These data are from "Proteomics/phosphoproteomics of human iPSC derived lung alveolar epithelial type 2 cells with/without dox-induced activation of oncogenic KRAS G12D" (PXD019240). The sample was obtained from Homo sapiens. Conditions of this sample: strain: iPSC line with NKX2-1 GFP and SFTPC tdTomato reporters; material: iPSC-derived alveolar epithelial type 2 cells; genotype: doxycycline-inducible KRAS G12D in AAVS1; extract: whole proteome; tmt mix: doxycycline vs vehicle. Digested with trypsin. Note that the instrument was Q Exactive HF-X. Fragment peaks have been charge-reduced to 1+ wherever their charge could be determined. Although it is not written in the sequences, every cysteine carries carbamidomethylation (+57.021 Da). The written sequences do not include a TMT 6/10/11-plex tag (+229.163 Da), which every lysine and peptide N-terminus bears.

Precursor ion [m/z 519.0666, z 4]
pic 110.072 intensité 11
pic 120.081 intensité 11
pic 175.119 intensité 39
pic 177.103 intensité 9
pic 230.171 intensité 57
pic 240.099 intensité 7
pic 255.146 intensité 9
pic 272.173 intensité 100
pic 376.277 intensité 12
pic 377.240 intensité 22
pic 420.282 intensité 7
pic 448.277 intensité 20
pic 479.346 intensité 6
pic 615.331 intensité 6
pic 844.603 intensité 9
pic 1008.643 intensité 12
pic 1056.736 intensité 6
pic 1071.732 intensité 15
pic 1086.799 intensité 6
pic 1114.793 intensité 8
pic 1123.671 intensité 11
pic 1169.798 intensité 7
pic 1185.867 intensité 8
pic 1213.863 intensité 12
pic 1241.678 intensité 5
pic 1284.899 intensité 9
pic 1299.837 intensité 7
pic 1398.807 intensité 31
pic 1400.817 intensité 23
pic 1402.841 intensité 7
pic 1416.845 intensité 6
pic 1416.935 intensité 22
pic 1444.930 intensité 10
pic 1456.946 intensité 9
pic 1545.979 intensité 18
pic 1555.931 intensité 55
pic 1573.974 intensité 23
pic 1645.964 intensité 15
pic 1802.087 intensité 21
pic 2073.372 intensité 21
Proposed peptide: AKKVVACELDPR (prob. 0.99)
Modified residues: only the fixed ones
Elemental formula: C83[13C]12H164N21[15N]3O24S
Calculated monoisotopic mass: 2072.2385 Da
Intensity explained: 49%
Bond coverage: 7 of 11
Protein match: Dimethyladenosine transferase (DIMT1, Q9UNQ2)
Location: 78-89
Observed mass: 2072.237 Da
Peak assignments: 175.119 -> y1 | 230.171 -> tag ion | 255.146 -> y2-NH3 | 272.173 -> y2 | 1086.799 -> a4 | 1114.793 -> b4 | 1185.867 -> a5 | 1213.863 -> b5 | 1284.899 -> b6 | 1416.935 -> a7 | 1444.930 -> b7 | 1545.979 -> a8 | 1573.974 -> b8 | 1802.087 -> b10